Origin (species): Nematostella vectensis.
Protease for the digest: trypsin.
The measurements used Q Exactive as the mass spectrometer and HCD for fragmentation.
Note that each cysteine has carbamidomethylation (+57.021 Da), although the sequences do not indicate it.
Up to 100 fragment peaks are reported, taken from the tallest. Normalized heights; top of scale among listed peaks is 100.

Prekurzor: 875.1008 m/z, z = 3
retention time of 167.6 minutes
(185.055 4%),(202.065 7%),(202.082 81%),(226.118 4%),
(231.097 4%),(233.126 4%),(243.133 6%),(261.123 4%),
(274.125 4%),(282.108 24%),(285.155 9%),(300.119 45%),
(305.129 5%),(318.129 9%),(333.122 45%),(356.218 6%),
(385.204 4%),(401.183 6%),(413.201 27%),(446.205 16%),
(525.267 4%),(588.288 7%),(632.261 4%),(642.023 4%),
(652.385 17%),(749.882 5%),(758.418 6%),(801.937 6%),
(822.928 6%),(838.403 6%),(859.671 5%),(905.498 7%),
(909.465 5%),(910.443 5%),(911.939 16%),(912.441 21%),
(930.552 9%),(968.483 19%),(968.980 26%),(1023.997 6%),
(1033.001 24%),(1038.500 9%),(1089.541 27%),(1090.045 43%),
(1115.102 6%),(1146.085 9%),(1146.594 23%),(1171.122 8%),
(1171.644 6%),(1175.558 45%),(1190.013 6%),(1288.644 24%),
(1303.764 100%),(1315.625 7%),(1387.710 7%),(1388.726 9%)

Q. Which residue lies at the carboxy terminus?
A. Arginine, R.

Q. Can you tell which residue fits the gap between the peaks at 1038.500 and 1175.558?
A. The interval measures 137.058 and matches histidine (H), residue mass 137.059.

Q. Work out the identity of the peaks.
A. 909.465 (y7); 1038.500 (y8 +E); 1175.558 (y9 +H); 588.288 (y9++); 1288.644 (y10 +I); 1387.710 (y11 +V); 838.403 (y13++ +CQ); 911.939 (y14++ +F); 968.483 (y15++ +L); 1033.001 (y16++ +E); 1089.541 (y17++ +L); 1146.085 (y18++ +L); 202.082 (b2 +SN); 333.122 (b3 +M); 446.205 (b4 +L); 749.882 (y12-NH3++); 1023.997 (y16-H2O++); 185.055 (b2-NH3); 305.129 (a3); 243.133 (internal-LE); 356.218 (internal-LLE); 912.441 (y14++ M+1); 968.980 (y15++ M+1); 1090.045 (y17++ M+1); 1146.594 (y18++ M+1)

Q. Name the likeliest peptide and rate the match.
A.
* SNMLLELFCQVIHESCFNILR, probability 0.99

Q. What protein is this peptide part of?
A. Insulin-degrading enzyme (NEMVEDRAFT_v1g230057, A7SEX7), residues 745 to 765.